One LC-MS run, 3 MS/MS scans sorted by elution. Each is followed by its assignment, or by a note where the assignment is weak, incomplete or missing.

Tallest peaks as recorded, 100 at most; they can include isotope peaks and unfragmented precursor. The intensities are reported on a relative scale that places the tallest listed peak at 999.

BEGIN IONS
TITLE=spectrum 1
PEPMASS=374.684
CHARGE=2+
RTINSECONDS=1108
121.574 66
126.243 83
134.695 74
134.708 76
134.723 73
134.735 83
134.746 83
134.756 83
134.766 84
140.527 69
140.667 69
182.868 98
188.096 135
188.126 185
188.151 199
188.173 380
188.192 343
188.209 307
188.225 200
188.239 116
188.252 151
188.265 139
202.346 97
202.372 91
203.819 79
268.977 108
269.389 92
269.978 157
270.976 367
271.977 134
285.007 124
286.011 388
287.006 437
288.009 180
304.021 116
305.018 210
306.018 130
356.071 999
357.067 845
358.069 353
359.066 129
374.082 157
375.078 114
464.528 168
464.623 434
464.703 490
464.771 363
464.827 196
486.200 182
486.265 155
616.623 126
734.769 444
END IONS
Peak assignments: none made
Best candidate: no peptide assigned

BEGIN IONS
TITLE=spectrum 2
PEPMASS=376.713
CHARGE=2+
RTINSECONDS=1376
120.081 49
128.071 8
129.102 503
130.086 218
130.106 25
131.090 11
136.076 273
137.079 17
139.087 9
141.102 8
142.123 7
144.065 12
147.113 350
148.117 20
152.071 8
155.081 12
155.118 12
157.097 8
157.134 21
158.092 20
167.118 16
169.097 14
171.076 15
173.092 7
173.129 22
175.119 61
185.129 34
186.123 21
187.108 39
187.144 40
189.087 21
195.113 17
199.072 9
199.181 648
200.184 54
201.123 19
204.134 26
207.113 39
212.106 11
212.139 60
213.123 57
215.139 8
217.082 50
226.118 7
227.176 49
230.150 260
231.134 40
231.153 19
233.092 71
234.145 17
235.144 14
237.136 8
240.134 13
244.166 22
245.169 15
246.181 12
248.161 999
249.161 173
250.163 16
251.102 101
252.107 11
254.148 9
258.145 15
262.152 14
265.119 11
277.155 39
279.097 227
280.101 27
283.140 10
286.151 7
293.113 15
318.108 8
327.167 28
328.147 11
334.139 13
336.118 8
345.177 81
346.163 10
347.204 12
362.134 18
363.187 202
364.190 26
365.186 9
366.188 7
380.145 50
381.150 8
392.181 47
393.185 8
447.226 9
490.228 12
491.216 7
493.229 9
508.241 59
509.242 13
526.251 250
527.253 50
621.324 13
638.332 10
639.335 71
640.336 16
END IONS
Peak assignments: none made
Best candidate: unknown

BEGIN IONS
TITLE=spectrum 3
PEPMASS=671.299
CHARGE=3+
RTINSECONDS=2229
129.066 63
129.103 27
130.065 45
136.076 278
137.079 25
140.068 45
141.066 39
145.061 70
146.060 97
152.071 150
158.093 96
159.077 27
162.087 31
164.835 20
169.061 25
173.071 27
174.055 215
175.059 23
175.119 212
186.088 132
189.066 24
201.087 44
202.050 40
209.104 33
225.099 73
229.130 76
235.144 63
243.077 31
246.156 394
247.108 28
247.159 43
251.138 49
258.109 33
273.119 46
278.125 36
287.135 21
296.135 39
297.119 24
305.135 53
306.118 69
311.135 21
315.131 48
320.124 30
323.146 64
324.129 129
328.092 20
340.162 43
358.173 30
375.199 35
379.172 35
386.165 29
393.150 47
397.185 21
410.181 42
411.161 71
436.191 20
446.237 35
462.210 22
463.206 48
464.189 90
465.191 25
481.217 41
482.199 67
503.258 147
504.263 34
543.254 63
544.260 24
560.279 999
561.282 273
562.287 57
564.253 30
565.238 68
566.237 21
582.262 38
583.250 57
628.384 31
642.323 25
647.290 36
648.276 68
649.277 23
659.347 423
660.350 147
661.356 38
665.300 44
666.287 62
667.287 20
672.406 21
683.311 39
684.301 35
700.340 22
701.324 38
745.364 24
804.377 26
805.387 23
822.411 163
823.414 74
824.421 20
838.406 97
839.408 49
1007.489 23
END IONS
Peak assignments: none made
Best candidate: unidentified

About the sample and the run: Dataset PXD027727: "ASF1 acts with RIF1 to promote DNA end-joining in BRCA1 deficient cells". organism=Homo sapiens. Recorded for this sample: strain: HEK293T; material: cells; genotype: overexpression of SFB-tagged ASF1B; treatment: bait: SFB-ASF1B; extract: tandem affinity purification. The protease here was trypsin. MS2 spectra: HCD, acquired on Q Exactive HF.